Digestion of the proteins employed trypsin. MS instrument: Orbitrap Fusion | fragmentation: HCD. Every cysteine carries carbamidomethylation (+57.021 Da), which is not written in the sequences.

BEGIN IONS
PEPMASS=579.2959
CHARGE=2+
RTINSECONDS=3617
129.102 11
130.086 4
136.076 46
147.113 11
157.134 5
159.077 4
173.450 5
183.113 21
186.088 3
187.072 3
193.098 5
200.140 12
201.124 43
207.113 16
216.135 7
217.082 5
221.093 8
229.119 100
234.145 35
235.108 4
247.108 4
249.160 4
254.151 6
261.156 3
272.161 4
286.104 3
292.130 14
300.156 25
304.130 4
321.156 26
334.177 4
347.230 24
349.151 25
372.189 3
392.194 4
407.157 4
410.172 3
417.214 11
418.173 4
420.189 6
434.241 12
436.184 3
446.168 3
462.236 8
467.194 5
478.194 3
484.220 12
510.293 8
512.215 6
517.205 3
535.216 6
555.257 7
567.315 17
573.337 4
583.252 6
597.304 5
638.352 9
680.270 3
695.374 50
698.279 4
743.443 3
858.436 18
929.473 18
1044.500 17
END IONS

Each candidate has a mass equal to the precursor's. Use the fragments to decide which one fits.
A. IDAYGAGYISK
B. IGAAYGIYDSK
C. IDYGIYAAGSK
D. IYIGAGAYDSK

A

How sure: 0.99
Identified fragments:
129.102  y1-H2O
130.086  y1-NH3
136.076  imm. Y
147.113  y1
159.077  int(DA-CO)
186.088  int(GAG)
187.072  int(DA)
193.098  int(YG-CO)
201.124  a2
207.113  int(AY-CO)
216.135  y2-H2O
221.093  int(YG)
229.119  b2
234.145  y2
235.108  int(AY)
272.161  a3
292.130  int(AYG)
300.156  b3
334.177  int(GYI)
347.230  y3
349.151  int(YGAG)
407.157  int(DAYG)
510.293  y4
567.315  y5
638.352  y6
695.374  y7
858.436  y8
929.473  y9
1044.500  y10